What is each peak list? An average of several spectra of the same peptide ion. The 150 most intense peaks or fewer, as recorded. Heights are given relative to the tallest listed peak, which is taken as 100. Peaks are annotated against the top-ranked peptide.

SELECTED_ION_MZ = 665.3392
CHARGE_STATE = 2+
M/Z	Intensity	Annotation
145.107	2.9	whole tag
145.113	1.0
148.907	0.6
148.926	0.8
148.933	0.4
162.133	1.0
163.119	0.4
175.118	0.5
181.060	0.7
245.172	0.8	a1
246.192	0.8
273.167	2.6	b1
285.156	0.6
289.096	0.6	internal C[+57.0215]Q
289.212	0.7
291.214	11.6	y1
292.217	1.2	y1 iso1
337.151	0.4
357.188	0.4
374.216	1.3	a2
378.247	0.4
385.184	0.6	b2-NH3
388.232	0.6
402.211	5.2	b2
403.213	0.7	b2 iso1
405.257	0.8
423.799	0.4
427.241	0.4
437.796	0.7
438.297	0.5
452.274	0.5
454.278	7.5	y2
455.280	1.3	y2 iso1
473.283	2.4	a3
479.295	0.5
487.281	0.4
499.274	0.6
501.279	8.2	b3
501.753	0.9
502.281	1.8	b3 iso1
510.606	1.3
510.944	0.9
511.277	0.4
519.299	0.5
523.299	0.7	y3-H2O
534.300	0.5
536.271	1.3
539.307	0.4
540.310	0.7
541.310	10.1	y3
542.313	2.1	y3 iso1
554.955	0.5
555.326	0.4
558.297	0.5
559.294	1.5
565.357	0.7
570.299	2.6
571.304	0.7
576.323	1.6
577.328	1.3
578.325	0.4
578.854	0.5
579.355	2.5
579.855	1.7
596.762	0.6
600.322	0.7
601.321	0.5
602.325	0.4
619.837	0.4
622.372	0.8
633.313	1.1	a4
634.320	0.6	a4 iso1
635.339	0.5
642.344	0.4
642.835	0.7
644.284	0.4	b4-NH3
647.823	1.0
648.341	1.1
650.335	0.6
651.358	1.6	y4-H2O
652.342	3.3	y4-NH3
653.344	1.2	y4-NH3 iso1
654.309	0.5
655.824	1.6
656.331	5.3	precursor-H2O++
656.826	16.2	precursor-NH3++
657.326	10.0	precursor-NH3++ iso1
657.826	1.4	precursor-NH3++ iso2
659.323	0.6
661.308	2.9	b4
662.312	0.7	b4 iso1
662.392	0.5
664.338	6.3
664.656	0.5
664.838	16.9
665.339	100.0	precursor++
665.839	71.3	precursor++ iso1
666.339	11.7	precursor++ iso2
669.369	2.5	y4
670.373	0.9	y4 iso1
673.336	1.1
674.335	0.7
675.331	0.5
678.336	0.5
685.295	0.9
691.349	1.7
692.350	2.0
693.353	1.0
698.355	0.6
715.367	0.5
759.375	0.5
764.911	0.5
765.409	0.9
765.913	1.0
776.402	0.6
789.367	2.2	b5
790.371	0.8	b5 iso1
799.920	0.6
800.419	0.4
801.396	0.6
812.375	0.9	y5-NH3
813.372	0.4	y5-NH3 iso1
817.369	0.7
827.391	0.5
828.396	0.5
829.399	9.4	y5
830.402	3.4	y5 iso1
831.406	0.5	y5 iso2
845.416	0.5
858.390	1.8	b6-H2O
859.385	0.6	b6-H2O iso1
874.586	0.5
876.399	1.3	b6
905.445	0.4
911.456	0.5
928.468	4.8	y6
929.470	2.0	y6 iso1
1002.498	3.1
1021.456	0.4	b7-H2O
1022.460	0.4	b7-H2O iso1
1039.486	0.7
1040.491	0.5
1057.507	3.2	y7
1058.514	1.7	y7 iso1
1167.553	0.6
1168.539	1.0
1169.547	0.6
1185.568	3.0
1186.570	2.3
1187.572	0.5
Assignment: [+144.1021]-QEVC[+57.0215]QSYK[+144.1021]
Confidence: 99%
Modified residues: an iTRAQ 4-plex tag on the N-terminus, carbamidomethylation on C4 and an iTRAQ 4-plex tag on K8
Molecular formula: C51[13C]6H92N14[15N]2O18S
Explained intensity: 76%
Cleavages seen: 7 of 7
Order not fixed by the main ion series: none

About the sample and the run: Organism of origin: Plasmodium falciparum. Fragmented using HCD.